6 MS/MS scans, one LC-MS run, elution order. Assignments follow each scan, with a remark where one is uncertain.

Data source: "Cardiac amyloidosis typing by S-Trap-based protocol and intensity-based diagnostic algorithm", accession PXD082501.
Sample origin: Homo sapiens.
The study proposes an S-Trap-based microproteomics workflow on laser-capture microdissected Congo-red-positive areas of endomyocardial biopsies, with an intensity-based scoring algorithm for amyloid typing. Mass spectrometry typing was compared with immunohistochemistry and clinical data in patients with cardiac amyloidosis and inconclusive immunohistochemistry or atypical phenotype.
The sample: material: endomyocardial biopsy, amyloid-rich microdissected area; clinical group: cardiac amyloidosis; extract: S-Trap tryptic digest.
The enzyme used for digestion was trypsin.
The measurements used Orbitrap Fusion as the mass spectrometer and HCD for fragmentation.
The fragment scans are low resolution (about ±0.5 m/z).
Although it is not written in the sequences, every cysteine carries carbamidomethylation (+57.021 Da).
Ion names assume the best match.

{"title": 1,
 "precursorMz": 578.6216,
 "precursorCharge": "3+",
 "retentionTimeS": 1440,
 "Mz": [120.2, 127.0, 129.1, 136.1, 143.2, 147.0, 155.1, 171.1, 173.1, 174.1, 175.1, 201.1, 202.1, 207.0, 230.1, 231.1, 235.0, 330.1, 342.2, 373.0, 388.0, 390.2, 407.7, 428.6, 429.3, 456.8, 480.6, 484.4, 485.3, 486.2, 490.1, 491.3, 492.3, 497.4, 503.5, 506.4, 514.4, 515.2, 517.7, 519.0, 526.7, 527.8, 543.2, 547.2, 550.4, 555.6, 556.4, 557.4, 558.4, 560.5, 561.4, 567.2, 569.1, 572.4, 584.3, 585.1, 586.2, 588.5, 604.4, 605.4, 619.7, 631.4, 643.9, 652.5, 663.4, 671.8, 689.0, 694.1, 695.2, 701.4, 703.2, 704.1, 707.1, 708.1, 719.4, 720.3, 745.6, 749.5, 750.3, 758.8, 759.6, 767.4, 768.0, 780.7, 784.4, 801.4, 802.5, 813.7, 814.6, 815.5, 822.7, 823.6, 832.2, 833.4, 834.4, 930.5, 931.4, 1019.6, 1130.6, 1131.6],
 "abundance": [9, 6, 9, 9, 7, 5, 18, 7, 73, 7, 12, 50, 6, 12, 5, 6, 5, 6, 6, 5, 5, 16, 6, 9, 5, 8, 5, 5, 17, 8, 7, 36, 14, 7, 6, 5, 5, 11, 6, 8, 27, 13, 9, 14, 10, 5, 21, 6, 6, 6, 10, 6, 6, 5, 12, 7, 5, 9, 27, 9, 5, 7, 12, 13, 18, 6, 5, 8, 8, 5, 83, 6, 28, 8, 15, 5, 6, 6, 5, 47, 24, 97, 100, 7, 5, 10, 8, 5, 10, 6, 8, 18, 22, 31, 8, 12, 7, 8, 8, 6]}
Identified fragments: 175.1 y(1) +R, 390.2 y(3) +SQ, 491.3 y(4) +T, 604.4 y(5) +L, 719.4 y(6) +D, 833.4 y(7) +N, 1019.6 y(9) +SV, 588.5 y(10)++ +R, 652.5 y(11)++ +Q, 703.2 y(12)++ +T, 767.4 y(13)++ +E, 832.2 y(14)++ +E, 201.1 b(2) +AE, 330.1 b(3) +E, 1130.6 b(10), 701.4 y(6)-H2O, 694.1 y(12)-H2O++, 784.4 b(7)-H2O, 173.1 a(2), 492.3 y(4) iso1, 605.4 y(5) iso1, 720.3 y(6) iso1, 834.4 y(7) iso1, 1131.6 b(10) iso1
Shortlist:
1) AEETQRSVNDLTSQR: 99%
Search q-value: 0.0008; Protein: Myosin-7 (MYH7, P12883)

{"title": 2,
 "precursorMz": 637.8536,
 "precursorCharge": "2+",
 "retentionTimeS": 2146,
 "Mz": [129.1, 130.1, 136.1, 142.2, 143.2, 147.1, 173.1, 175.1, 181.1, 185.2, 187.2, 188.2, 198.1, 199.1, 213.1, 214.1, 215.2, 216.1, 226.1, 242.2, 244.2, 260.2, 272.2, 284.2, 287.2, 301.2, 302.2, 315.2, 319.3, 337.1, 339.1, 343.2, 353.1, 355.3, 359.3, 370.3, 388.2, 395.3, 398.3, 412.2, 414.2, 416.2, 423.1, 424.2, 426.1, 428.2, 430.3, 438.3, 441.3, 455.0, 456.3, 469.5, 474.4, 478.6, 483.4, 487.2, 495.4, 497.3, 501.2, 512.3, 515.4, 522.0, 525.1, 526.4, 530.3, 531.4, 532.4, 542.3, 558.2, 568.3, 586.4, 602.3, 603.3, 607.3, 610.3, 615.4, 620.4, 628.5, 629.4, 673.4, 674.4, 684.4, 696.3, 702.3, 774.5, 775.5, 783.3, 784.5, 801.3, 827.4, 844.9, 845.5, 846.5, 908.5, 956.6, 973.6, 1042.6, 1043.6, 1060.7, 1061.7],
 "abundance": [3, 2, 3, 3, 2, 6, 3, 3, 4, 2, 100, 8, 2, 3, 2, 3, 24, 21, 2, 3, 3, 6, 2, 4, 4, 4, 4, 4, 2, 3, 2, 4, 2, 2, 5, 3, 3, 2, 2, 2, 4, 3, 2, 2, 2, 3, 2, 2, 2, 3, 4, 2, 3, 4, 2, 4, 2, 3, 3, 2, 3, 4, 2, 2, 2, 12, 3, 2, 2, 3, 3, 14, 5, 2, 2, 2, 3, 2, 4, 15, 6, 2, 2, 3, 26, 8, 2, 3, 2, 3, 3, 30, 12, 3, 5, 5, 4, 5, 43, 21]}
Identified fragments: 147.1 y(1) +K, 260.2 y(2) +I, 474.4 y(4) +IT, 774.5 y(7) +KGD, 602.3 y(12)++, 187.2 b(2) +AD, 244.2 b(3) +G, 414.2 b(5) +VA, 501.2 b(6) +S, 801.3 b(9) +KGD, 129.1 y(1)-H2O, 242.2 y(2)-H2O, 226.1 b(3)-H2O, 775.5 y(7) iso1
Shortlist:
1) ADGVASKGDITIK: 75%
2) ADGVSAKGDITIK: 15%
The peaks leave doubt about the order of one residue pair.

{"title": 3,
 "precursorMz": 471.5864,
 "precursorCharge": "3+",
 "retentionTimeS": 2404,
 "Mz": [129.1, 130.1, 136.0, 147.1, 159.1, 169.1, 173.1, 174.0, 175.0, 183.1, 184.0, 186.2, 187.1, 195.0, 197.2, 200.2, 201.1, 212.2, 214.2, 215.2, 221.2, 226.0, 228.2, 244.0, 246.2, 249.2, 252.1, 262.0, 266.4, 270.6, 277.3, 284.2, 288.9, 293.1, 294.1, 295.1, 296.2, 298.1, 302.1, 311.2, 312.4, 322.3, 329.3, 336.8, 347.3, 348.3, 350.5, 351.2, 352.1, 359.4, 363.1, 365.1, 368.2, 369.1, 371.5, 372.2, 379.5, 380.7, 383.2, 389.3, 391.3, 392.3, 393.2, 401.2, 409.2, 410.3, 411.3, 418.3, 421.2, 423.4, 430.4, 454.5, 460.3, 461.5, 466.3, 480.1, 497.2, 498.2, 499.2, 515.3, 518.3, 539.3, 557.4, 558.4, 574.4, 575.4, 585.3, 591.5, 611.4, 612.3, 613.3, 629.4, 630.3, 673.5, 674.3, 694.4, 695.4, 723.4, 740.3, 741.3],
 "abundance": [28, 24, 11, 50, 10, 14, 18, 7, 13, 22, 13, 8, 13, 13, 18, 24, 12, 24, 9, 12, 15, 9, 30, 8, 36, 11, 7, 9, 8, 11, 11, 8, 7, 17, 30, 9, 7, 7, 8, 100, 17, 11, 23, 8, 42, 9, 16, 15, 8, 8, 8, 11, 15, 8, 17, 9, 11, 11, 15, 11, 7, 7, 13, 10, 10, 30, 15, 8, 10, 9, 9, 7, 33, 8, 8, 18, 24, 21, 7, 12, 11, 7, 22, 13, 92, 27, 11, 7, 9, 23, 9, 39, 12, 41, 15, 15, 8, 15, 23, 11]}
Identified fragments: 147.1 y(1) +K, 246.2 y(2) +V, 347.3 y(3) +T, 460.3 y(4) +L, 574.4 y(5) +N, 673.5 y(6) +V, 212.2 b(2) +NP, 311.2 b(3) +V, 368.2 b(4) +G, 497.2 b(5) +E, 612.3 b(6) +D, 740.3 b(7) +Q, 129.1 y(1)-H2O, 228.2 y(2)-H2O, 557.4 y(5)-NH3, 392.3 y(7)-H2O++, 351.2 b(4)-NH3, 575.4 y(5) iso1, 613.3 b(6) iso1, 674.3 y(6) iso1, 741.3 b(7) iso1
Shortlist:
1) NPVGEDQVNLTVK: 99%
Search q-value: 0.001; Protein: Myosin-binding protein C, cardiac-type (MYBPC3, Q14896)

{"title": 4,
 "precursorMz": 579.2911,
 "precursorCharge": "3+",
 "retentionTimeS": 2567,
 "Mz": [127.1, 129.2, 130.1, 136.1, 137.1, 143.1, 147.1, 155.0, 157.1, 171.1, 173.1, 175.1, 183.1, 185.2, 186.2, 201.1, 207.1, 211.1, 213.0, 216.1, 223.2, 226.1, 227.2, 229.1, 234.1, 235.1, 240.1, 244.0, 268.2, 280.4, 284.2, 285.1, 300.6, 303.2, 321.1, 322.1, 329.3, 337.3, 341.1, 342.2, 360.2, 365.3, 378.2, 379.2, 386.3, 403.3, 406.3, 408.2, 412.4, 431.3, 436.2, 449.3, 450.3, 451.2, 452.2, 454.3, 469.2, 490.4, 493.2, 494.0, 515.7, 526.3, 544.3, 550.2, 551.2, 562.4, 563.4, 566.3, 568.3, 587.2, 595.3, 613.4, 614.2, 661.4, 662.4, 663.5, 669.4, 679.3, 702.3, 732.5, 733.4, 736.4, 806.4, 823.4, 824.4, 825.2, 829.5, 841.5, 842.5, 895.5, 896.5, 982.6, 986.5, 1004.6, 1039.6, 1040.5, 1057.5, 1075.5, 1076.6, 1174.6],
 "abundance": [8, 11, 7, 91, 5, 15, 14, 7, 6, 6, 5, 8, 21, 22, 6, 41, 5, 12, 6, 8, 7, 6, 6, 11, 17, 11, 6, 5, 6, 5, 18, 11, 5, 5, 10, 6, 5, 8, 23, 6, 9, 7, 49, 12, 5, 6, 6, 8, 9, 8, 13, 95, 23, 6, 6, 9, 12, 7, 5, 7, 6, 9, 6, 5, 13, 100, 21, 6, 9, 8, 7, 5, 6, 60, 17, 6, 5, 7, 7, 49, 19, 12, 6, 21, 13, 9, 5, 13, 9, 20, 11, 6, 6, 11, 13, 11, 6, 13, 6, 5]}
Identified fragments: 147.1 y(1) +K, 234.1 y(2) +S, 321.1 y(3) +S, 378.2 y(4) +G, 449.3 y(5) +A, 562.4 y(6) +I, 661.4 y(7) +V, 732.5 y(8) +A, 895.5 y(9) +Y, 982.6 y(10) +S, 1039.6 y(11) +G, 229.1 b(2) +EV, 454.3 b(5) +GPA, 841.5 b(9), 1004.6 b(10) +Y, 1075.5 b(11) +A, 1174.6 b(12) +V, 129.2 y(1)-H2O, 216.1 y(2)-H2O, 303.2 y(3)-H2O, 360.2 y(4)-H2O, 431.3 y(5)-H2O, 544.3 y(6)-H2O, 211.1 b(2)-H2O, 268.2 b(3)-H2O, 436.2 b(5)-H2O, 551.2 b(6)-H2O, 679.3 b(7)-H2O, 736.4 b(8)-H2O, 823.4 b(9)-H2O, 412.4 b(9)-H2O++, 201.1 a(2), 136.1 Y immonium, 379.2 y(4) iso1, 450.3 y(5) iso1, 563.4 y(6) iso1, 662.4 y(7) iso1, 733.4 y(8) iso1, 824.4 b(9)-H2O iso1, 842.5 b(9) iso1, 896.5 y(9) iso1, 1076.6 b(11) iso1
Shortlist:
1) EVGPADQGSYAVIAGSSK: 99%
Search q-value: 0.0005; Protein: Myosin-binding protein C, cardiac-type (MYBPC3, Q14896)

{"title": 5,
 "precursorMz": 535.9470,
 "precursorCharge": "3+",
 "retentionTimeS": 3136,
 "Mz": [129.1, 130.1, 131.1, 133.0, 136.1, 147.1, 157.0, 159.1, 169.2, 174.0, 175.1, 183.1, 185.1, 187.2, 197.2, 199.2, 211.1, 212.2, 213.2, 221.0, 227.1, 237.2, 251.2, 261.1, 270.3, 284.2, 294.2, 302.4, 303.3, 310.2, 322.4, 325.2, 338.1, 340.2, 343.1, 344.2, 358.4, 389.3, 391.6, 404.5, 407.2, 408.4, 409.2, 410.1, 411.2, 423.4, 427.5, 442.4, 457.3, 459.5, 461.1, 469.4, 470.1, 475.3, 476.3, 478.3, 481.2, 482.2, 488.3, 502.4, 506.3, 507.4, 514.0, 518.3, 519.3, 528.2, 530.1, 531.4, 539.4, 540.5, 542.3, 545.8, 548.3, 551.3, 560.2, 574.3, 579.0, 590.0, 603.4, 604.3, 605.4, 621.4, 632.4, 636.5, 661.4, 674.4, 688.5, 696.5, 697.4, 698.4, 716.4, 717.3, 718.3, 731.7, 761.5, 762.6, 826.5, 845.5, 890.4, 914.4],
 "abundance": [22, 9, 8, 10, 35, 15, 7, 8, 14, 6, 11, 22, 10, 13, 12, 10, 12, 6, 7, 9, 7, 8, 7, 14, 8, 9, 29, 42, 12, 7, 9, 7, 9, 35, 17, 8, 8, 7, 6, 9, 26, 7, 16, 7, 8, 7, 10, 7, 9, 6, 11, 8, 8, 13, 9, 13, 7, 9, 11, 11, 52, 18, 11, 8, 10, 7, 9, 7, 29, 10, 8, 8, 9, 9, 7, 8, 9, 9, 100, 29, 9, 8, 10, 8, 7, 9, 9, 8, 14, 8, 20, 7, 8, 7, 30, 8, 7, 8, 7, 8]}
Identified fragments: 147.1 y(1) +K, 294.2 y(2) +M(+15.99), 407.2 y(3) +L, 603.4 y(5) +PV, 674.4 y(6) +A, 761.5 y(7) +S, 890.4 y(8) +E, 221.0 b(2) +YG, 716.4 b(7), 845.5 b(8) +E, 423.4 b(8)++, 129.1 y(1)-H2O, 389.3 y(3)-H2O, 914.4 b(9)-H2O, 478.3 a(5), 302.4 y(5)++ or b(6)++, 488.3 b(5)-H2O or y(4)-H2O, 502.4 b(10)++ or y(9)++, 506.3 b(5) or y(4), 530.1 precursor-H2O+++, 136.1 Y immonium, 408.4 y(3) iso1, 604.3 y(5) iso1, 717.3 b(7) iso1, 762.6 y(7) iso1
Shortlist:
1) YGVGEPLESAPVLM(+15.99)K: 99%
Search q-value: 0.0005; Protein: Titin (TTN, Q8WZ42)

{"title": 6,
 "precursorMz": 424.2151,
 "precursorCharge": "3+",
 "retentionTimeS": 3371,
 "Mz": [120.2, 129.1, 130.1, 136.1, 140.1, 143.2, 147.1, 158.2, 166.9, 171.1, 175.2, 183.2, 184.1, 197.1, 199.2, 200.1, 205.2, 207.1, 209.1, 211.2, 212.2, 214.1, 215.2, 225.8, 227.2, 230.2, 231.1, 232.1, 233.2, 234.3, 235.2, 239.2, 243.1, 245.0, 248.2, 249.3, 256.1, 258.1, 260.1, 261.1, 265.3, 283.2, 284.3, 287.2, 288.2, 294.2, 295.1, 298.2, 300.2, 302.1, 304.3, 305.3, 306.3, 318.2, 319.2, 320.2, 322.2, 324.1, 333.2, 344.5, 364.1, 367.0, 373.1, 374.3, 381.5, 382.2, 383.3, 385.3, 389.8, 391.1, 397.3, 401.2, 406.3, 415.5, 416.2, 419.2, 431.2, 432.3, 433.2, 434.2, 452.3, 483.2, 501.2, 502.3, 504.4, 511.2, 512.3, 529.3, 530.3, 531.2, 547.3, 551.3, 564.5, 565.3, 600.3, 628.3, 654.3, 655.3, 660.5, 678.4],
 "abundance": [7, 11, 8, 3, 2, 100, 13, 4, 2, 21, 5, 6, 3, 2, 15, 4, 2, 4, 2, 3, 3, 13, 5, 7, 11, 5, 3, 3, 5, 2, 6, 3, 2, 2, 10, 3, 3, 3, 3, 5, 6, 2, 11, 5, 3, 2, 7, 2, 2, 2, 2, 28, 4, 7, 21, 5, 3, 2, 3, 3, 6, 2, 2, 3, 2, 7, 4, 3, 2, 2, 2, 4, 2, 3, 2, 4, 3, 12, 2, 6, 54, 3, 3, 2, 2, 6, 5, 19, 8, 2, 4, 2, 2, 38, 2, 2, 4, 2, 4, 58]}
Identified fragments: 175.2 y(1) +R, 319.2 y(3) +SG, 432.3 y(4) +L, 295.1 b(2) +FM(+15.99), 382.2 b(3) +S, 628.3 b(5) +FV, 214.1 y(2)-H2O, 529.3 y(5) or b(4), 433.2 y(4) iso1
Shortlist:
1) FM(+15.99)SFVNPLSGR: 90%
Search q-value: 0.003; Protein: Myozenin-2 (MYOZ2, Q9NPC6)